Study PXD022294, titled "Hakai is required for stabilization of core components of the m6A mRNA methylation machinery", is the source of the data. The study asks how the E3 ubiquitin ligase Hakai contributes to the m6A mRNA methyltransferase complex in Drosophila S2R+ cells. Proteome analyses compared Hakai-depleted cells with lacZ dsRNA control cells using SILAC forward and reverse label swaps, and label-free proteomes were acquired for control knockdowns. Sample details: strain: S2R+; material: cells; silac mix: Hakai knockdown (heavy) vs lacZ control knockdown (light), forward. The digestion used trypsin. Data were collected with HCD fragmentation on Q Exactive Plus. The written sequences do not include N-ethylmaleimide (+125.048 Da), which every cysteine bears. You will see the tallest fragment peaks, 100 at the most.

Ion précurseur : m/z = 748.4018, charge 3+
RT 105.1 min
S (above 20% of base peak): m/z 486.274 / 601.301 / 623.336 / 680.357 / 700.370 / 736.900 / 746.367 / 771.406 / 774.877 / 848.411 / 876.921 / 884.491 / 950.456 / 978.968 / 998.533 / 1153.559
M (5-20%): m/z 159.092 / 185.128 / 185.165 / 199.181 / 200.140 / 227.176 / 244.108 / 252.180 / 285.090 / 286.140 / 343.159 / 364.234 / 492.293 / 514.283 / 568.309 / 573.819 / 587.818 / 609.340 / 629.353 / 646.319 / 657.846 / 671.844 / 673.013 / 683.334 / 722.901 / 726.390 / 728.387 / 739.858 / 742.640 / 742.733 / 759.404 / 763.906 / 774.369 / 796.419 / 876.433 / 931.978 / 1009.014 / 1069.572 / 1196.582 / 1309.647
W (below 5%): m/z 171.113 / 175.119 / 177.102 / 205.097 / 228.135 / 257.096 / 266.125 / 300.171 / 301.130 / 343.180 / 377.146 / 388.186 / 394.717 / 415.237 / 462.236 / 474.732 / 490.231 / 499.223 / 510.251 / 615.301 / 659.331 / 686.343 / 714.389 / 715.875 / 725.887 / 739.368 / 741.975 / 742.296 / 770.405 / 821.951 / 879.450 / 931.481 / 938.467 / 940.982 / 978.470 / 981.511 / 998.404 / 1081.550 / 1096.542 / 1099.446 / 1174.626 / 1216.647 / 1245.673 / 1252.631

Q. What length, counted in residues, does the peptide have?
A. The peptide is 19 residues long.

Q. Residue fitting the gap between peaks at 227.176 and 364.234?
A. The gap equals 137.058 and corresponds to histidine (H), which has a residue mass of 137.059.

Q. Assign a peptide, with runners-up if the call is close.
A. ILHQHK(+8)DFFANLAVDAVMR(+10) - 0.99

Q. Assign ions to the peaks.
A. AV internal (171.113), y1 (185.128), a2 (199.181), NL-CO internal (200.140), b2 (227.176), NL internal (228.135), HQ internal (266.125), AVD internal (286.140), b3 (364.234), y3 (415.237), y4 (486.274), b4 (492.293), b8++ (514.283), b9++ (587.818), y5 (601.301), b10++ (623.336), b5 (629.353), b11-NH3++ (671.844), y17+++ (673.013), b11++ (680.357), y6 (700.370), b12-NH3++ (728.387), b12++ (736.900), prec-NH3+++ (742.733), b13-NH3++ (763.906), y7 (771.406), b14++ (821.951), y8 (884.491), y16-H2O++ (931.481), y16-NH3++ (931.978), y9-NH3 (981.511), y9 (998.533), y17++ (1009.014), y10 (1069.572), b9 (1174.626), y11 (1216.647), b10 (1245.673)